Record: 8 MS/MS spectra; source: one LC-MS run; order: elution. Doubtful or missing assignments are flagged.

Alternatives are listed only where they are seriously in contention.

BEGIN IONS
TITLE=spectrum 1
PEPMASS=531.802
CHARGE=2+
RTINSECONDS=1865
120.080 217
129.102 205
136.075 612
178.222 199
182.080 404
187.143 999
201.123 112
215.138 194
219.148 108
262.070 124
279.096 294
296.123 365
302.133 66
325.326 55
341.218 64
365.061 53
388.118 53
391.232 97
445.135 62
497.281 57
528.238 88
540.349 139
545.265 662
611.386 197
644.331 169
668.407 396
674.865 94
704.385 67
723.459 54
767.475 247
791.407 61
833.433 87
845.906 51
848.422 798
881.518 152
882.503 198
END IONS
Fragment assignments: 182.080: y1 +Y; 296.123: y2 +N; 540.349: b5; 611.386: b6 +A; 668.407: b7 +G; 767.475: b8 +V; 881.518: b9 +N; 279.096: y2-NH3; 341.218: int. VQI; 136.075: Y immonium
Top hit: KAVQIAGVNY 99%
PTMs: none
Molecular formula: C48H79N13O14
Monoisotopic mass: 1061.5869 Da
Cleavages seen: 5 of 9

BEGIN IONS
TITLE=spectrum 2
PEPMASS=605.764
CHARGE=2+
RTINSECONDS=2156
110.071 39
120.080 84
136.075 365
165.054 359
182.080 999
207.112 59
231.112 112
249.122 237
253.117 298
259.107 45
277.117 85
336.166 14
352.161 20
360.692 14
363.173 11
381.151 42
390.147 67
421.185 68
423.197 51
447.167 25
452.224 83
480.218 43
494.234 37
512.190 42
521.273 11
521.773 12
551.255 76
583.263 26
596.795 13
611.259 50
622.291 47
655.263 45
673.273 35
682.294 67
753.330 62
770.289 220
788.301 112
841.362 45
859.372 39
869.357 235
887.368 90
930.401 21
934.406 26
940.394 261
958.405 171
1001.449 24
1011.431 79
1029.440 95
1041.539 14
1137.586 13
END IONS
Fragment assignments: 182.080: y1 +Y; 253.117: y2 +A; 934.406: y9; 277.117: b2 +EF; 673.273: b6; 788.301: b7 +D; 887.368: b8 +V; 958.405: b9 +A; 1029.440: b10 +A; 259.107: b2-H2O; 390.147: b3-H2O; 447.167: b4-H2O; 655.263: b6-H2O; 770.289: b7-H2O; 869.357: b8-H2O; 940.394: b9-H2O; 1011.431: b10-H2O; 249.122: a2; 859.372: a8; 1001.449: a10; 352.161: int. HDV; 381.151: int. GAHD; 423.197: int. AHDV; 110.071: H immonium; 120.080: F immonium; 136.075: Y immonium
Top hit: EFMGAHDVAAY 99%
PTMs: none
Molecular formula: C54H75N13O17S
Monoisotopic mass: 1209.5125 Da
Cleavages seen: 6 of 10

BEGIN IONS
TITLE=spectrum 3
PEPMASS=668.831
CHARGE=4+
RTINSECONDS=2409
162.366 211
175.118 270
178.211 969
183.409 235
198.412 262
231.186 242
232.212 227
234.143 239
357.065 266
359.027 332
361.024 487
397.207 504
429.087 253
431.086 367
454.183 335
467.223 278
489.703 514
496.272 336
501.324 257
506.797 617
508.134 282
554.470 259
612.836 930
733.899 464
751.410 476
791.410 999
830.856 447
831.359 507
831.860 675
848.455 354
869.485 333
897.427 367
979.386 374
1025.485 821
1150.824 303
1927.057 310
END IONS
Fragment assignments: 175.118: y1 +R; 501.324: y4 +GIR; 506.797: y9 2+; 612.836: y11 2+ +PD; 733.899: y13 2+ +EL; 791.410: y14 2+ +D; 454.183: b10 2+; 489.703: b11 2+ +A; 830.856: b17 2+; 831.359: b17 2+ 13C; 831.860: b17 2+ 13C2
Top hit: ASN(-nh3)GHSAGQNAIDELPDISPVDGIRR 15% / ASNGHSAGQN(-nh3)AIDELPDISPVDGIRR 15%
Too few site-determining ions to place the modification firmly.

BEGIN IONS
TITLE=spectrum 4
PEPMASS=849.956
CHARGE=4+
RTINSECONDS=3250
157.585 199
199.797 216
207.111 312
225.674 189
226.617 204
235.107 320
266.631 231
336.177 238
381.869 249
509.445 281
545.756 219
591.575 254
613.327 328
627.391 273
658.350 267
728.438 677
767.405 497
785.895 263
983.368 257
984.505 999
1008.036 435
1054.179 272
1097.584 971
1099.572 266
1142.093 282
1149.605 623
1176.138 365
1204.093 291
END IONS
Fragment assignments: 627.391: y6; 728.438: y7 +T; 1008.036: y18 2+; 1149.605: y20 2+ +PW; 336.177: b6 2+; 984.505: b9 +VVD; 1097.584: b10 +L; 1099.572: b19 2+
Top hit: RIDANTVVDLPWSAIDRFQQQNVTVAGRPK selected as M+2 60%

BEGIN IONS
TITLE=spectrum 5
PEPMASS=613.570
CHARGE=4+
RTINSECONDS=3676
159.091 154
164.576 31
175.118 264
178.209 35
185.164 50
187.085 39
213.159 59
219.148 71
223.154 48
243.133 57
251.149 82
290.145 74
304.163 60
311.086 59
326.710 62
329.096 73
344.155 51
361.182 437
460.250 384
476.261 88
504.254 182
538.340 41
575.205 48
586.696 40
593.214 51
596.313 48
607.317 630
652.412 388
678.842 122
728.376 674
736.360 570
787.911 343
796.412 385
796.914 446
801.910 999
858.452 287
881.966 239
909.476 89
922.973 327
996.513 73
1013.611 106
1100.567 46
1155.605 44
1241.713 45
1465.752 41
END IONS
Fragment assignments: 175.118: y1 +R; 290.145: y2 +D; 361.182: y3 +A; 460.250: y4 +V; 607.317: y5 +F; 304.163: y5 2+; 736.360: y6 +E; 996.513: y8 +FI; 796.412: y14 2+; 251.149: b2 +HL; 504.254: b5 +N(-nh3)GV; 678.842: b13 2+; 728.376: b14 2+ +V; 801.910: b15 2+ +F; 858.452: b16 2+ +I; 922.973: b17 2+ +E; 344.155: y3-NH3; 223.154: a2; 476.261: a5; 243.133: int. IE; 159.091: W immonium; 796.914: y14 2+ 13C
Top hit: HLN(-nh3)GVWGLGERPGVFIEFVADR 70%

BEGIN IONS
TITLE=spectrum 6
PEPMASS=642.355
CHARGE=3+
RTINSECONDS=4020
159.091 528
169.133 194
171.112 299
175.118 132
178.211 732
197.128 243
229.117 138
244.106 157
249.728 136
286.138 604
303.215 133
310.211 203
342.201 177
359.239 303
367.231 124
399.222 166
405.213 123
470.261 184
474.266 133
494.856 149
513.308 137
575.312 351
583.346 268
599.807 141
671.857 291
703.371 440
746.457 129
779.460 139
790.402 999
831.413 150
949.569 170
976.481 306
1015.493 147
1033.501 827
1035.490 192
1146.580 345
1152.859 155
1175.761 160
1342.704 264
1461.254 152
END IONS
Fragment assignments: 175.118: y1 +R; 359.239: y3 +IA; 474.266: y4 +D; 575.312: y5 +T; 703.371: y6 +Q; 790.402: y7 +S; 976.481: y8 +W; 1033.501: y9 +G; 1146.580: y10 +L; 1342.704: y12 +PV; 671.857: y12 2+; 171.112: b2 +VA; 286.138: b3 +D; 399.222: b4 +L; 583.346: b6 +IA; 779.460: b8 +PV; 949.569: b10 +LG; 1015.493: y9-H2O; 169.133: int. PV-CO; 197.128: int. PV; 229.117: int. DL; 244.106: int. GW; 310.211: int. PVL; 342.201: int. DLI; 367.231: int. PVLG; 159.091: W immonium
Top hit: VADLIAPVLGWSQTDIAR 99%
PTMs: none
Molecular formula: C87H141N23O26
Monoisotopic mass: 1924.0418 Da
Cleavages seen: 13 of 17

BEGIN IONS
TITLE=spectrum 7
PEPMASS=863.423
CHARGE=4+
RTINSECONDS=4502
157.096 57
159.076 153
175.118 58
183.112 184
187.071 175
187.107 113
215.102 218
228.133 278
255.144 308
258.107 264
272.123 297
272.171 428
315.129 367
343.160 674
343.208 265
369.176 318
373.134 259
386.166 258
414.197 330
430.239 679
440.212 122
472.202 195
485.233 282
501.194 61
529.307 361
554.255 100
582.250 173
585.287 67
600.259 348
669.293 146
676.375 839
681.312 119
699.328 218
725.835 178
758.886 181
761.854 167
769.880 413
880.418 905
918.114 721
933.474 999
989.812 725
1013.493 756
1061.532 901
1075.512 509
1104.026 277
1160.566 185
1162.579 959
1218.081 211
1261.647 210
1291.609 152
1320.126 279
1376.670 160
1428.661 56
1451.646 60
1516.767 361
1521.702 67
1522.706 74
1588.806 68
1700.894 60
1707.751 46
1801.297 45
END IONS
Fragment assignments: 175.118: y1 +R; 272.171: y2 +P; 343.208: y3 +A; 430.239: y4 +S; 529.307: y5 +V; 676.375: y6 +F; 933.474: y9 +AGE; 1061.532: y11 +GA; 1162.579: y12 +T; 1261.647: y13 +V; 1516.767: y16 +PSA; 758.886: y16 2+; 1700.894: y18 +LA; 1104.026: y22 2+; 1160.566: y23 2+ +L; 1218.081: y24 2+ +D; 1291.609: y25 2+ +F; 1320.126: y26 2+ +G; 880.418: y26 3+; 1376.670: y27 2+ +L; 918.114: y27 3+; 228.133: b3 +AGV; 343.160: b4 +D; 414.197: b5 +A; 485.233: b6 +A; 600.259: b7 +D; 699.328: b8 +V; 255.144: y2-NH3; 582.250: b7-H2O; 681.312: b8-H2O; 157.096: int. GV; 159.076: int. SA; 187.071: int. DA; 187.107: int. VS; 215.102: int. VD; 258.107: int. DAA; 272.123: int. GVD; 373.134: int. DAAD
Top hit: AGVDAADVLGFDLMTHDLAPSAVTGAAGEFVSAPR + a sodium ion in place of a proton (+21.982 Da) (site open) 90%

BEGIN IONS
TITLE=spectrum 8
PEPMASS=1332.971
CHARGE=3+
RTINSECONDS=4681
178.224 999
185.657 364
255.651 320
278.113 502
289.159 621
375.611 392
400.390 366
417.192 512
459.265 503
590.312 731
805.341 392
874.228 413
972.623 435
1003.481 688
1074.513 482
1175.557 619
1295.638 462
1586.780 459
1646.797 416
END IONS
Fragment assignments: 289.159: y2 +NR; 459.265: y4 +AV; 1003.481: y9; 1074.513: y10 +A; 1175.557: y11 +T; 417.192: b3 +MVW
Top hit: MVWIVDGYTTLDNYPYSELTTLSSATADSNEVAVNR selected as M+1 60%

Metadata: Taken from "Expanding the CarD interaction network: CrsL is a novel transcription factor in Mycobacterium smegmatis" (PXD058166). Origin (species): Mycolicibacterium smegmatis. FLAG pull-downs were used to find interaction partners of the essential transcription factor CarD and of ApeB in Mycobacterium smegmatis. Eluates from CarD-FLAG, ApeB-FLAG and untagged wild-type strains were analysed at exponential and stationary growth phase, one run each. Conditions of this sample: material: cells; genotype: ApeB-FLAG; treatment: anhydrotetracycline induction; dose: 10 ng/mL anhydrotetracycline; time: stationary phase (24 h); medium: Middlebrook 7H9 with 0.2% glycerol and 0.05% Tween 80; extract: anti-FLAG immunoprecipitation eluate. Proteins were subjected to digestion with trypsin. Acquisition: HCD on Orbitrap Fusion Lumos.